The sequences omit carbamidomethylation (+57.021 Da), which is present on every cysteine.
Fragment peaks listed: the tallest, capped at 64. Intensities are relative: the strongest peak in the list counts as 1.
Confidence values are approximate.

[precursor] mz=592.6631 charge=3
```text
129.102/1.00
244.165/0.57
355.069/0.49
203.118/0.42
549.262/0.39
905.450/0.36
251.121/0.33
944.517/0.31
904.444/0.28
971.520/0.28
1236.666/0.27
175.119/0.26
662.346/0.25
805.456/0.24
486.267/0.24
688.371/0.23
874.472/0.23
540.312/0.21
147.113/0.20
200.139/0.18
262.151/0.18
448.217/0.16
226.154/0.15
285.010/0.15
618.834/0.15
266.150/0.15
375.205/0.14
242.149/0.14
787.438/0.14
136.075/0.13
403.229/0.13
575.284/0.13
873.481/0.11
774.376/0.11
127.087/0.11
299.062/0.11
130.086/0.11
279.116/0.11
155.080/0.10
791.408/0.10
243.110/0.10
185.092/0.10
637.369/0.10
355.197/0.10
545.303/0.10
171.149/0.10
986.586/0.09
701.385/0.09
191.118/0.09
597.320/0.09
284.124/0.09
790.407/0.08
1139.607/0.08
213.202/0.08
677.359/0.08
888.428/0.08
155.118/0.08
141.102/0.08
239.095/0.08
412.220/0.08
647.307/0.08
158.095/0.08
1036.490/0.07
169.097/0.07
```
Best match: KGPEKPPAPSVLAEMPK
Confidence in the match: very strong
Molecular formula: C80H134N20O23S; Precursor mass error: +1.3 ppm; Bonds covered: 11 of 16; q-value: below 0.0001; Neutral mass: 1774.967 Da
Assignments:
147.113: y1+ +K
244.165: y2+ +P
375.205: y3+ +M
575.284: y5+ +AE
688.371: y6+ +L
787.438: y7+ +V
874.472: y8+ +S
971.520: y9+ +P
486.267: y9++
1139.607: y11+ +PA
1236.666: y12+ +P
618.834: y12++
412.220: b4+
540.312: b5+ +K
637.369: b6+ +P
805.456: b8+ +PA
403.229: b8++
701.385: b14++
129.102: y1-H2O+
130.086: y1-NH3+
226.154: y2-H2O+
169.097: b2-NH3+
266.150: b3-NH3+
262.151: b5-NH3++
284.124: internal GPE
355.197: internal PEK
597.320: internal PSVLAE

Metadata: Sampled organism(s): Dreissena polymorpha. Proteolysis was carried out with trypsin. The peptides were measured on Q Exactive.